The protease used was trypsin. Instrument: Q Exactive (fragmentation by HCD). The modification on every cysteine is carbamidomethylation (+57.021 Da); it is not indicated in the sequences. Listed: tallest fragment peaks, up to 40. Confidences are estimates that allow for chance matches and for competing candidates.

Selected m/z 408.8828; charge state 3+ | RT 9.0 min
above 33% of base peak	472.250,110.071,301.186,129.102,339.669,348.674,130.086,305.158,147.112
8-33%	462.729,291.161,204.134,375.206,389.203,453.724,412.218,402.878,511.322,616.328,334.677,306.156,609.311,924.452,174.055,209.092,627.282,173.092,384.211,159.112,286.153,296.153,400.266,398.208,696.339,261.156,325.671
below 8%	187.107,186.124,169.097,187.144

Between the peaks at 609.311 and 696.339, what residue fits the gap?
It works out to 87.028, which fits serine (S) (residue mass 87.032).

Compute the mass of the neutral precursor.
The value is 1223.627 Da, the product of (m/z − 1.00728) and 3.

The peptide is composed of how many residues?
Peptide length = 11 residues.

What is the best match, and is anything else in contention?
- RLSDHSVEPGK (0.99)

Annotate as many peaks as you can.
mz,ion
110.071,Imm-H
129.102,y_1-H2O
130.086,y_1-NH3
147.112,y_1
186.124,y_2-H2O
187.107,y_2-NH3
204.134,y_2
296.153,b_5-H2O²⁺
301.186,y_3
305.158,b_5²⁺
339.669,b_6-H2O²⁺
348.674,b_6²⁺
389.203,b_7-H2O²⁺
398.208,b_7²⁺
402.878,precursor-H2O³⁺
412.218,y_4-H2O
453.724,b_8-H2O²⁺
462.729,b_8²⁺
472.250,b_4
609.311,b_5
616.328,y_6
696.339,b_6
924.452,b_8

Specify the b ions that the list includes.
b4, b5, b6, b7 and b8.